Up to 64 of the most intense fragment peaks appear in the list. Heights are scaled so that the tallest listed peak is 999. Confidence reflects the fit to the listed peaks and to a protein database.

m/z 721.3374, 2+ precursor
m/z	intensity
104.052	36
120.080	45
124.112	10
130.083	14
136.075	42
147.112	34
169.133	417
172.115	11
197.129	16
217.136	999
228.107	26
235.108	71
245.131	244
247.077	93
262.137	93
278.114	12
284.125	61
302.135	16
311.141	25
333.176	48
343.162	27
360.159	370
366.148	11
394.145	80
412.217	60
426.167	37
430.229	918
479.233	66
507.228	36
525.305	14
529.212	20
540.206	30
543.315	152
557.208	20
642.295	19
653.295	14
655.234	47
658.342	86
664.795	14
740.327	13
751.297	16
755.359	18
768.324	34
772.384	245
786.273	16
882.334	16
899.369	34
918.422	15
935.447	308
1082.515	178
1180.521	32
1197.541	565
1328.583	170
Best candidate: IMDFYNDLPADK, secure
Formula: C65H96N14O21S; Calculated mass: 1440.6595 Da; Precursor mass error: +0.5 ppm; Backbone bonds with an ion: 11 of 11; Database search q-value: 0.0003; Species: Heligmosomoides polygyrus; Neutral mass: 1440.660 Da
Fragment matches: 104.05 -> immonium M | 120.08 -> immonium F | 136.08 -> immonium Y | 147.11 -> y1 | 217.14 -> a2 | 245.13 -> b2 | 247.08 -> int(MD) | 262.14 -> y2 | 278.11 -> int(YN) | 284.13 -> int(PAD) | 311.14 -> int(FY) | 333.18 -> y3 | 343.16 -> int(NDL) | 360.16 -> b3 | 394.15 -> int(MDF) | 412.22 -> y4-H2O | 426.17 -> int(DFY) | 430.23 -> y4 | 479.23 -> a4 | 507.23 -> b4 | 525.31 -> y5-H2O | 540.21 -> int(DFYN) | 543.32 -> y5 | 557.21 -> int(MDFY) | 658.34 -> y6 | 664.80 -> y11 2+ | 755.36 -> y7-NH3 | 772.38 -> y7 | 882.33 -> b7-NH3 | 899.37 -> b7 | 918.42 -> y8-NH3 | 935.45 -> y8 | 1082.52 -> y9 | 1197.54 -> y10 | 1328.58 -> y11

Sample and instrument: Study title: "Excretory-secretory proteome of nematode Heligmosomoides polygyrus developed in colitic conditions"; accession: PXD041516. Sample species: Heligmosomoides polygyrus bakeri. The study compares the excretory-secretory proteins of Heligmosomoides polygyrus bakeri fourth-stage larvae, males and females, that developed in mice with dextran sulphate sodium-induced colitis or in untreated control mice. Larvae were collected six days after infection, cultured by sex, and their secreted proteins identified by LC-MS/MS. Sample conditions: material: excretory-secretory products; time: L4 stage (6 days post infection). The proteins had been digested by trypsin. Measurements were performed with LTQ Orbitrap Elite as the instrument.